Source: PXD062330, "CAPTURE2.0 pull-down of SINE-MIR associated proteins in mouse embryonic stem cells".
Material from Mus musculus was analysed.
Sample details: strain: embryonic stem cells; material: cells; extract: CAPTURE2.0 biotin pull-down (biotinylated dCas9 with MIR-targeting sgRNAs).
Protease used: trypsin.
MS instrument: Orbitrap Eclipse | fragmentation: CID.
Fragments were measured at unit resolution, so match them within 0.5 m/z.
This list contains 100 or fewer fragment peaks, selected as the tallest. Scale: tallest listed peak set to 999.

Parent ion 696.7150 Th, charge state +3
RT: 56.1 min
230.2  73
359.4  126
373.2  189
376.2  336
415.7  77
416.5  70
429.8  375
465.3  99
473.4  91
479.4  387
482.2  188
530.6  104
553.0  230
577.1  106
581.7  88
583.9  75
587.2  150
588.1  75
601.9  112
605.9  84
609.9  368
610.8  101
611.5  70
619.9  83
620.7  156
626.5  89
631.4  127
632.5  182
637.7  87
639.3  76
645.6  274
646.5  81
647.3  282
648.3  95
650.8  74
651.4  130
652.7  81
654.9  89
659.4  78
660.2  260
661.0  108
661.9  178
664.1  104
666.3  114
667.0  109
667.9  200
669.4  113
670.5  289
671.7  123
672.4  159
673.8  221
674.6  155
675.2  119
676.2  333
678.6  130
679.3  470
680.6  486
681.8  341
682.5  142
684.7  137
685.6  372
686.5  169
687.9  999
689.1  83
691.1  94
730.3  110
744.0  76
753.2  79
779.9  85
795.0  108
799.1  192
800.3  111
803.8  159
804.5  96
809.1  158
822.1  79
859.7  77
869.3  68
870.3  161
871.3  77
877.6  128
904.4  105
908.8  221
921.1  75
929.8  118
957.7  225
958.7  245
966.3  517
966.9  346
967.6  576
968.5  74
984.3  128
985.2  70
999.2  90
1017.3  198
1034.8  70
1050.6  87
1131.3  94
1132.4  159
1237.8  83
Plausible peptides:
1. [TMT6plex]-K[TMT6plex]GTIVFNATSEFC[Carbamidomethyl]R, 0.99
Formula: C87[13C]8H152N22[15N]2O26S
Monoisotopic mass: 2087.1239 Da
Precursor mass error: -0.4 ppm
Share of listed intensity explained: 20%
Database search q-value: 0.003
Species: Mus musculus
Order not fixed by the main ion series: K1-T3, T9-S10, C13-R14
Matched peaks:
482.2  y3
611.5  y4
799.1  y6
870.3  y7
984.3  y8
1131.3  y9
672.4  y11++
429.8  b4++
479.4  b5++
553.0  b6++
609.9  b7++
645.6  b8++
877.6  b12++
626.5  b2-H2O
957.7  b5 or b13++
800.3  y6 iso1
871.3  y7 iso1
985.2  y8 iso1